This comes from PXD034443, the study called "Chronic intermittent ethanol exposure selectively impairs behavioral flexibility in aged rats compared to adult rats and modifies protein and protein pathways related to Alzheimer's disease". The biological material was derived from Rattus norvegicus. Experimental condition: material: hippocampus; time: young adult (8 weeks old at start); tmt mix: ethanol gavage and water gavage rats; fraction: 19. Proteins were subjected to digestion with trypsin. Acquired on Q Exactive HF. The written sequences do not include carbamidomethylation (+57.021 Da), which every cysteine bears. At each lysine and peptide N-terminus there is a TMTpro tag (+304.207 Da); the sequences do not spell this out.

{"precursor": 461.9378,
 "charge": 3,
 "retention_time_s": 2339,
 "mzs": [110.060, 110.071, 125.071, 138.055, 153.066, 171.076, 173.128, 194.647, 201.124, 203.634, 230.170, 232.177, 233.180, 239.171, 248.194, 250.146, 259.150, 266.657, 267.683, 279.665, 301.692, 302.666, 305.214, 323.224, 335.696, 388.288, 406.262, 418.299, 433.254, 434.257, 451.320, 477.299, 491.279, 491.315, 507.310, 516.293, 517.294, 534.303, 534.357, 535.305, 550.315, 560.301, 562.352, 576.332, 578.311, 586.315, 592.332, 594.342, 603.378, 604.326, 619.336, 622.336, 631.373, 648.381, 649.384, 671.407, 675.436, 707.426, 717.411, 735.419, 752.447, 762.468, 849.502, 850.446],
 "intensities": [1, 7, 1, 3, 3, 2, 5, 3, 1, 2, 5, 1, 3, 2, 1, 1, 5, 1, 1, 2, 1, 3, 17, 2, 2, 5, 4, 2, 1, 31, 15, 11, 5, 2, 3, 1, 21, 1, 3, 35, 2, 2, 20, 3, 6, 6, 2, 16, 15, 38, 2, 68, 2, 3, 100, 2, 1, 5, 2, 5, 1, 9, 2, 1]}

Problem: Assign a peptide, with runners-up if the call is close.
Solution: ETSLDT(-18.01)K - 90%

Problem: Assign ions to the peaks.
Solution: y1 (451.320); y2 (534.357); y2++ (267.683); y3 (649.384); y4 (762.468); y5 (849.502); b1 (434.257); b2 (535.305); b3 (622.336); b4 (735.419); b5 (850.446); y3-H2O (631.373); b2-H2O (517.294); b3-H2O (604.326); b4-H2O (717.411); a1 (406.262); a2 (507.310); a3 (594.342); a4 (707.426); internal SL-CO (173.128); internal SL (201.124); whole tag (305.214)

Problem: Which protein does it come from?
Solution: Glial fibrillary acidic protein (Gfap, P47819), residues 389 to 395.